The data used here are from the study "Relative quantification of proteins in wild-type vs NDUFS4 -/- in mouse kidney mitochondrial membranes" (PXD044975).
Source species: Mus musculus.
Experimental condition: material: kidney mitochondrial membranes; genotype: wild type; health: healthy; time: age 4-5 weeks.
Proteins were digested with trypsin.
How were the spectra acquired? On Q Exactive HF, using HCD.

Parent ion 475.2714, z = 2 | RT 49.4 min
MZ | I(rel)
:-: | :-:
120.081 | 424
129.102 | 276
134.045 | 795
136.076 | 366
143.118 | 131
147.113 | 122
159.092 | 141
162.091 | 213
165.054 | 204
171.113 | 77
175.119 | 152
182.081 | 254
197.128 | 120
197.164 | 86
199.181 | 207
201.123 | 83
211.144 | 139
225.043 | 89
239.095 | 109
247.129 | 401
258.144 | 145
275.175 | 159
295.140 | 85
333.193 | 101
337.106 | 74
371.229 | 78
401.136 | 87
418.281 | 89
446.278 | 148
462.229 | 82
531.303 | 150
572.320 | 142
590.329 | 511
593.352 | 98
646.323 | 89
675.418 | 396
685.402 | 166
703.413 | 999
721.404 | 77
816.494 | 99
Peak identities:
- y1 +D, 134.045
- y2 +L, 247.129
- b3 +KGF, 333.193
- b4 +L, 446.278
- b6 +SG, 590.329
- b7 +L, 703.413
- b8 +L, 816.494
- b6-H2O, 572.320
- b7-H2O, 685.402
- a4, 418.281
- a7, 675.418
- internal GL-CO, 143.118
- internal GL, 171.113
- internal LS, 201.123
- internal LSG, 258.144
- internal LSGL, 371.229
- Imm-F, 120.081
Best hit: KGFLSGLLD (firm, 99%)
Molecular formula: C44H72N10O13
Theoretical neutral mass: 948.5280 Da
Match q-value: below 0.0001
Protein match: Mitochondrial import inner membrane translocase subunit TIM44 (Timm44, O35857)
Location: 57-65
Neutral mass: 948.528 Da
Residues whose order the peaks leave open: K1-F3, S5-G6